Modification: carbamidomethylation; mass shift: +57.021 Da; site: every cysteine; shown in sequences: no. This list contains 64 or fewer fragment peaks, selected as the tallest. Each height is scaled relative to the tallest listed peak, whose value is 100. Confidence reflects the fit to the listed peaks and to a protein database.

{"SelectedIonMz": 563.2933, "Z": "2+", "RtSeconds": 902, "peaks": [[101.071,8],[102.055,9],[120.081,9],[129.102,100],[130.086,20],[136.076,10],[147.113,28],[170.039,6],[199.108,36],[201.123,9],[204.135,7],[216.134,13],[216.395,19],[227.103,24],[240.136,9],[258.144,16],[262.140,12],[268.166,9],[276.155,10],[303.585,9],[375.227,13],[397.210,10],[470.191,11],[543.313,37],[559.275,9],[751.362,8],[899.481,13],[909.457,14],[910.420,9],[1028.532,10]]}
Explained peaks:
ion	m/z
immonium E	102.055
y1-H2O	129.102
y1-NH3	130.086
y1	147.113
a2	199.108
b2	227.103
y2-H2O	258.144
int(PAV)	268.166
y2	276.155
y3	375.227
int(PAVE)	397.210
b4	470.191
y5	543.313
b7	751.362
y8	899.481
y9	1028.532
Top hit: PEENLPAVEK
Estimated probability: 99%
Precursor mass error: +0.6 ppm
Intensity explained: 71%
Backbone bonds with an ion: 7 of 9
Source protein: Glucose-6-phosphate isomerase (H312_01337, A0A059F2N0)
Taxon: Anncaliia algerae
Precursor neutral mass: 1124.572 Da
Order not shown by the fragments: E3-N4, P6-A7

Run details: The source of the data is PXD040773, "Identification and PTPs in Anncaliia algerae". Organism: Anncaliia algerae. Sample conditions: material: purified polar tubes from germinated spores; extract: total extract: 2.5% SDS with 100 mM DTT. Cleavage enzyme: trypsin. Instrument and fragmentation method: Q Exactive HF, HCD.